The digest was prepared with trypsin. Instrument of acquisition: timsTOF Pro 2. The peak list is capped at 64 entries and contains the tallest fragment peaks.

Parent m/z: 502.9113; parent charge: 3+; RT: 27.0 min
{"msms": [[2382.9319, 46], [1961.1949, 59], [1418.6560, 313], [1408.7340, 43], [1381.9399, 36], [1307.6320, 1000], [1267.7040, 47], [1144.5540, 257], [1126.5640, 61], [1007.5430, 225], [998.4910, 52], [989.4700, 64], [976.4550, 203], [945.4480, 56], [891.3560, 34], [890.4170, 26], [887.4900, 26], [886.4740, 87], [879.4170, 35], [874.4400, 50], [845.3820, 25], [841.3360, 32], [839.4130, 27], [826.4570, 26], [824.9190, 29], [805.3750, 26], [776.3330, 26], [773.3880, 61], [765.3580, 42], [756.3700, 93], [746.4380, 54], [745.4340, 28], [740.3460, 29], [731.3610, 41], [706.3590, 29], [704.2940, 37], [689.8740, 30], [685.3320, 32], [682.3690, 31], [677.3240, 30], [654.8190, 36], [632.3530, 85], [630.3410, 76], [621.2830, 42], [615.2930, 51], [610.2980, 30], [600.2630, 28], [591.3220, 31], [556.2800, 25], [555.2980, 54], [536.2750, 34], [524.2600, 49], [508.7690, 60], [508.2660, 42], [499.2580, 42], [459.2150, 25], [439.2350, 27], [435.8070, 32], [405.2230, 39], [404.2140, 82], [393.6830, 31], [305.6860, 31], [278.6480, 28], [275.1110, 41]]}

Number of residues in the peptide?
12 residues long.

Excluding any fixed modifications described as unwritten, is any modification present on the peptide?
No, none.

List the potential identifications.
{"AQYEELAEQNRR": "99%"}

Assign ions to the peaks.
278.6480: y4-17(2+) | 499.2580: y8-18(2+) | 508.2660: y8(2+) | 556.2800: y4-17 | 685.3320: y5-17 | 756.3700: y6-17 | 773.3880: y6 | 805.3750: b7 | 886.4740: y7 | 998.4910: y8-17 | 1126.5640: y9-18 | 1144.5540: y9 | 1307.6320: y10 | 1418.6560: y11-17

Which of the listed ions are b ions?
b7.

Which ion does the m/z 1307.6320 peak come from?
m/z 1307.6320: y10, the last 10 residues (YEELAEQNRR), charge 1+.

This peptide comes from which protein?
Keratin, type I cytoskeletal 24 (KRT24, Q2M2I5), residues 319 to 330.

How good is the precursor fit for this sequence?
Error -6.8 ppm vs. calculated m/z 502.9147.